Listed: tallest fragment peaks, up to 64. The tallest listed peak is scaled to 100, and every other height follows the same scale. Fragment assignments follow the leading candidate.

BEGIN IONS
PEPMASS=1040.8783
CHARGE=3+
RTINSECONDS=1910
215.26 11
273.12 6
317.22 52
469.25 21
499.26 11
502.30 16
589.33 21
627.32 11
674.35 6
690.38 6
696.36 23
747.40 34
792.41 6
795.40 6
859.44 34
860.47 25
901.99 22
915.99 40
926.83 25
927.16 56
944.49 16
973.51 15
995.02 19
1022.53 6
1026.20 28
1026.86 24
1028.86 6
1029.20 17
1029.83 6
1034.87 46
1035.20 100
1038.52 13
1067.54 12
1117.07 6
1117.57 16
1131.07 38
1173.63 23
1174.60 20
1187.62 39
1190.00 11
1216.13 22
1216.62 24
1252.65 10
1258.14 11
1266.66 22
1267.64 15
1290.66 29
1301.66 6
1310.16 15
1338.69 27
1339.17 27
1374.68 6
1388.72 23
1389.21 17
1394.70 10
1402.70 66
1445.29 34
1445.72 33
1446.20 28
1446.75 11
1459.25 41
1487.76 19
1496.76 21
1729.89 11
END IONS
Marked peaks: 317.22 y3, 502.30 y5, 589.33 y6, 690.38 y7, 747.40 y8, 860.47 y9, 1729.89 y18, 499.26 b5, 627.32 b6, 469.25 b9²⁺, 1290.66 b14, 696.36 b15²⁺, 795.40 b17²⁺, 859.44 b18²⁺, 915.99 b19²⁺, 944.49 b20²⁺, 995.02 b21²⁺, 1038.52 b22²⁺, 1131.07 b24²⁺, 1187.62 b25²⁺, 1216.13 b26²⁺, 1266.66 b27²⁺, 1310.16 b28²⁺, 1338.69 b29²⁺, 1402.70 b30²⁺, 1459.25 b31²⁺, 1487.76 b32²⁺, 1216.62 b13-NH3, 1374.68 b15-NH3, 1258.14 b27-NH3²⁺, 1301.66 b28-NH3²⁺, 1034.87 p-H2O³⁺, 1035.20 p-NH3³⁺, 273.12 int SGQ
ID: GGLDRQPGRPGAAGTPTQLGTSGQLGTSGQLGK (confidence 0.99)
Modifications: none
Molecular formula: C129H218N44O46
Share of listed intensity explained: 62%
Bond coverage: 20 of 32
Protein: Guanosine pentaphosphatase, also has exopolyphosphatase activity (gppA, Q0RCH1)
Taxon: Frankia alni
Neutral mass: 3119.613 Da

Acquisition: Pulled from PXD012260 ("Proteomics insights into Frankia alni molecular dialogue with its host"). The material is from Frankia alni ACN14a. Sample conditions: strain: ACN14a. Peptides were generated by digestion with trypsin. What were the spectra measured on? Q Exactive.